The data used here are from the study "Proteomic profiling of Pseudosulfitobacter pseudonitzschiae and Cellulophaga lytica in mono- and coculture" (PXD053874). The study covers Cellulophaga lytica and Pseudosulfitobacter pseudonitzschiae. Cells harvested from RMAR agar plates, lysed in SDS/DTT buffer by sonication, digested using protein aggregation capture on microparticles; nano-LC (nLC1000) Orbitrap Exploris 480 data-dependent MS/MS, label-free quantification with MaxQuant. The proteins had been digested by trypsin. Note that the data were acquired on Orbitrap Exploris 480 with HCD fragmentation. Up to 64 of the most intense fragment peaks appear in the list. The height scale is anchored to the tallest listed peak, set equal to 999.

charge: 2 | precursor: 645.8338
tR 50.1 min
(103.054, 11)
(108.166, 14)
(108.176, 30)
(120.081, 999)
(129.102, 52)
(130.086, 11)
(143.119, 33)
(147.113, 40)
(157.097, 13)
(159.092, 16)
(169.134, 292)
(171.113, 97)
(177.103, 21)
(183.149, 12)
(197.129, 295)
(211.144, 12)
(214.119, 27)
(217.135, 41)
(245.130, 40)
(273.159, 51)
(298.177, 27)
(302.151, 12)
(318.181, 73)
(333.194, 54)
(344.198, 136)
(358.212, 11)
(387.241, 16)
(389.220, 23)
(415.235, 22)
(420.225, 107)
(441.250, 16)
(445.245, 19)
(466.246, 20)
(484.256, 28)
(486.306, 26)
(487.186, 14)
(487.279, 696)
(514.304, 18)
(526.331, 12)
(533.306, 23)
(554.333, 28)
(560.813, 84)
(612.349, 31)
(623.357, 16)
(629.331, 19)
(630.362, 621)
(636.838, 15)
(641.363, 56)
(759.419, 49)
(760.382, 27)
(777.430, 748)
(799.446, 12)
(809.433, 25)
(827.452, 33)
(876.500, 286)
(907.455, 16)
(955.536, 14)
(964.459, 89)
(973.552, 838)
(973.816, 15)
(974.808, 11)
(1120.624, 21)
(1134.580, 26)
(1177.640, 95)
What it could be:
* GVGLGFMSFFTK, 0.75
Measured neutral mass: 1289.653 Da
Fragment assignments: 120.08 [F immonium] | 129.10 [a2] | 130.09 [y1-NH3] | 147.11 [y1] | 157.10 [b2] | 214.12 [b3] | 318.18 [internal-LGF] | 629.33 [y5] | 636.84 [parent-H2O^2] | 760.38 [y6] | 907.46 [y7] | 964.46 [y8] | 1134.58 [y10]